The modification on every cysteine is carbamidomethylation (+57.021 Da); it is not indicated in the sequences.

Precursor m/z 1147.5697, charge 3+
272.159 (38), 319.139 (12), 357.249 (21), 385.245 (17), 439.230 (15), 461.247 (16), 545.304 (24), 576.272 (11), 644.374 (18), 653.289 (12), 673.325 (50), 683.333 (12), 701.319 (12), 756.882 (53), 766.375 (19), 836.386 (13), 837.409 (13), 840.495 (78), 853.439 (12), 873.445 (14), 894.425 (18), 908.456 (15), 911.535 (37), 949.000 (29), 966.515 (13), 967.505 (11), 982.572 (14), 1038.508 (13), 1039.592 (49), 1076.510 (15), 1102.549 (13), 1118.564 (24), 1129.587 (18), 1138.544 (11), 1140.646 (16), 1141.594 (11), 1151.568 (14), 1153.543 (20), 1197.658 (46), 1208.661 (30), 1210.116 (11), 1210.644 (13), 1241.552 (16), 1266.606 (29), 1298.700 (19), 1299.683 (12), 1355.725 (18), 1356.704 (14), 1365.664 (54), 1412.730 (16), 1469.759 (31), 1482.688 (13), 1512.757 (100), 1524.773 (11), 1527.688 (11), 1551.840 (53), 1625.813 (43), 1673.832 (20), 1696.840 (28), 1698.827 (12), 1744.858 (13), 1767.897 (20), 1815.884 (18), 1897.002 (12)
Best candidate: TDLHDALQGSDLVFIAAGM[Oxidation]GGGTGTGAAPVVAEVAR [very strong, 98%]
Monoisotopic mass: 3439.7042 Da
Precursor error: -4.9 ppm
Cleavages seen: 21 of 35
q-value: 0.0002
Precursor neutral mass: 3439.687 Da
Stretches of unproven order: T1-A6, G9-L12, G18-M19, P29-V30, A32-R36
Peak identities:
545.304  y5
644.374  y6
653.289  b6
683.333  b13(2+)
756.882  b14(2+)
766.375  b7
837.409  y19(2+)
840.495  y8
894.425  b8
908.456  y21(2+)
911.535  y9
982.572  y10
1039.592  y11
1140.646  y12
1141.594  prec-H2O(3+)
1197.658  y13
1266.606  b12
1298.700  y14
1355.725  y15
1365.664  b13
1412.730  y16
1469.759  y17
1512.757  b14
1625.813  b15
1673.832  y19
1696.840  b16
1744.858  y20
1767.897  b17
1815.884  y21

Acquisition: The sample: organism: Synechococcus; treatment: uninfected. Proteins were cut into peptides with trypsin. These are HCD spectra acquired on Q Exactive.